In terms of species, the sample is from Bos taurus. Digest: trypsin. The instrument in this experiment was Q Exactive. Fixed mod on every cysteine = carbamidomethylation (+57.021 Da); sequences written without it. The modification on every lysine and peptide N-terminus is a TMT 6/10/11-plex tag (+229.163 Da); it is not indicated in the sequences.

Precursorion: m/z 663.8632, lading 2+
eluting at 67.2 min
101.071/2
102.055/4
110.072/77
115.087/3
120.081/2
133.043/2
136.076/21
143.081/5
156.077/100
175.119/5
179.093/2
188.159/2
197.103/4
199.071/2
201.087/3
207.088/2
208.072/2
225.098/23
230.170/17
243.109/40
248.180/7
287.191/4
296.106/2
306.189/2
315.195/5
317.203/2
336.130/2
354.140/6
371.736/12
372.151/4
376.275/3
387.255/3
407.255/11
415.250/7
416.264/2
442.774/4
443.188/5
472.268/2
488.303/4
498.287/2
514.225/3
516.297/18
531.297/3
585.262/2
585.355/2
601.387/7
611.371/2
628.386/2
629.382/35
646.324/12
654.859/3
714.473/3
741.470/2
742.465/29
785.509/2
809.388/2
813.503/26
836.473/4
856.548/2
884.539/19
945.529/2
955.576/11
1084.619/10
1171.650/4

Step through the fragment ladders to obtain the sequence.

Converting the precursor at m/z 663.8632 (2+) to neutral mass gives 1325.712 Da.

y series, read from the C-terminus, starting from water plus a proton (19.018):
y1 156.077: +137.059 = H
y2 243.109: +87.032 = S
y3 372.151: +129.042 = E
y4 443.188: +71.037 = A
y5 514.225: +71.037 = A
y6 585.262: +71.037 = A
MH+ minus the last y ion: 741.46 = a gap (residues unknown)

The b series is read from the N-terminus and starts from a proton (1.007):
b1 287.191: +286.184 = G with the terminal +229.16
b2 415.250: +128.059 = Q
b3 516.297: +101.047 = T
b4 629.382: +113.085 = L/I
b5 742.465: +113.083 = L/I
b6 813.503: +71.038 = A
b7 884.539: +71.036 = A
b8 955.576: +71.037 = A
b9 1084.619: +129.043 = E
b10 1171.650: +87.031 = S
Beyond the last b ion, up to the whole peptide (MH+, less water): 137.06 = H

Spectrum assigned to GQTLLAAAESH (calc. 1325.714 Da). The masses do not tell L from I, so that choice is not read from the ladders.

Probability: 0.99
Peak labels:
101.071	Q immonium
102.055	E immonium
110.072	H immonium
115.087	int(AA-CO)
143.081	int(AA)
156.077	y1
201.087	int(AE)
225.098	y2-H2O
230.170	tag ion
243.109	y2
287.191	b1
354.140	y3-H2O
372.151	y3
387.255	a2
415.250	b2
443.188	y4
488.303	a3
498.287	b3-H2O
514.225	y5
516.297	b3
585.262	y6
601.387	a4
611.371	b4-H2O
629.382	b4
654.859	p-H2O 2+
714.473	a5
742.465	b5
785.509	a6
813.503	b6
856.548	a7
884.539	b7
955.576	b8
1084.619	b9
1171.650	b10